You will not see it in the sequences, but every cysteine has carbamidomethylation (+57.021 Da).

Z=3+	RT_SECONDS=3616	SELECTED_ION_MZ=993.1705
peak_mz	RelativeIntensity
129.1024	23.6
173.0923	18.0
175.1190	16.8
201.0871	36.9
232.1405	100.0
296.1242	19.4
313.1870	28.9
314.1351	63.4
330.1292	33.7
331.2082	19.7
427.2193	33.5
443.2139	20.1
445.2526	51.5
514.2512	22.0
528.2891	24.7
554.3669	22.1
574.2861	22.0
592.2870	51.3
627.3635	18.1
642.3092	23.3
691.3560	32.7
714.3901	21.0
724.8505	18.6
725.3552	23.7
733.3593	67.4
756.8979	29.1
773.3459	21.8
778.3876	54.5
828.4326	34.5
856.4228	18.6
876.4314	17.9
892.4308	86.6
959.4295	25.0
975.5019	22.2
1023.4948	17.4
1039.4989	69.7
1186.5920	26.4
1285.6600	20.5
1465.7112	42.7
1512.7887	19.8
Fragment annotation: y1 +R (175.1190), y2 +G (232.1405), y3 +V (331.2082), y4 +N (445.2526), y5 +M(ox) (592.2870), y6 +V (691.3560), y7 +S (778.3876), y8 +N (892.4308), y9 +F (1039.4989), y13 (1465.7112), y13++ (733.3593), b2 +AE (201.0871), b3 +E (330.1292), b4 +L (443.2139), b5 +A (514.2512), b6 +Q (642.3092), b7 +M (773.3459), b8 +W (959.4295), b10 +KV (1186.5920), b11 +V (1285.6600), b13 +NL (1512.7887), b13++ (756.8979), y5-CH4SO (528.2891), y7-CH4SO (714.3901), y8-CH4SO (828.4326), y9-CH4SO (975.5019), y13-NH3++ (724.8505), a2 (173.0923), internal-PTD-H2O (296.1242), internal-LAQ (313.1870), internal-PTD (314.1351), internal-LPTD (427.2193), internal-PTDLF (574.2861), y13-NH3++ iso1 (725.3552)
Rank 1: AEELAQMWKVVNLPTDLFNSVM(ox)NVGR
Confidence: firm
Modifications: oxidation on M22
Chemical formula: C131H209N35O40S2
Calculated mass: 2976.4837 Da
Mass error: +2.0 ppm
Explained intensity: 91%
Bonds covered: 19 of 25
Measured neutral mass: 2976.490 Da
Residues whose order the peaks leave open: A1-E2, K9-V10, N12-L13, P14-L17

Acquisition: Origin (species): Homo sapiens. The sample was digested using trypsin. The fragmentation method was HCD.